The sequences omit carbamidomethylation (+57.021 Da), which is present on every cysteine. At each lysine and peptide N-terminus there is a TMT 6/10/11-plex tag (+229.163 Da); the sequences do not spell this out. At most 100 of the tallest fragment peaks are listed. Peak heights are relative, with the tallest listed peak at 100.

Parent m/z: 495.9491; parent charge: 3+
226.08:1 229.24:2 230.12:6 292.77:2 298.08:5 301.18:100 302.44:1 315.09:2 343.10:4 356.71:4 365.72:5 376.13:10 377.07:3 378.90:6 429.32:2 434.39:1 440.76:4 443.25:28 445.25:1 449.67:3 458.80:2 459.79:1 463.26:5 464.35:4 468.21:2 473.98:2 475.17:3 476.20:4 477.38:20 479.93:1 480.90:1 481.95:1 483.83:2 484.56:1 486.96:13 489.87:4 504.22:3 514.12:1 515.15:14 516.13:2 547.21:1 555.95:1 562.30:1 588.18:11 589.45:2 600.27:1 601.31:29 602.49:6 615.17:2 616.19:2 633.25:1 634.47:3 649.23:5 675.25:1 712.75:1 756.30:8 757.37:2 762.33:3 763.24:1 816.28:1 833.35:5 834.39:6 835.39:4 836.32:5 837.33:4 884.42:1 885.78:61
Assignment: TQEPAEPQK
ID confidence: very strong
Elemental formula: C59[13C]8H110N14[15N]2O21; Calculated mass: 1484.8241 Da; Error: +1.0 ppm; Cleavages seen: 6 of 8; Taxon: Mus musculus; Observed mass: 1484.825 Da; Order taken from the database: T1-E3
Ion assignments:
  301.18 y3++
  343.10 b4++
  365.72 y4++
  376.13 y1
  377.07 y1 isotope
  443.25 b6++
  449.67 y6++
  504.22 y2
  588.18 b3
  601.31 y3
  602.49 y3 isotope
  756.30 b5
  757.37 b5 isotope

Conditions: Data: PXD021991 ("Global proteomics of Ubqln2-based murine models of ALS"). The study's record names Homo sapiens and Mus musculus. Sample conditions: material: hippocampus; tmt channels: Ubqln2 knockout and wild type littermates mixed; method: TMT10-plex SPS-MS3, Orbitrap Fusion; fraction: 7. The sample was digested using trypsin. Fragmentation by CID. Fragments were measured at unit resolution, so match them within 0.5 m/z.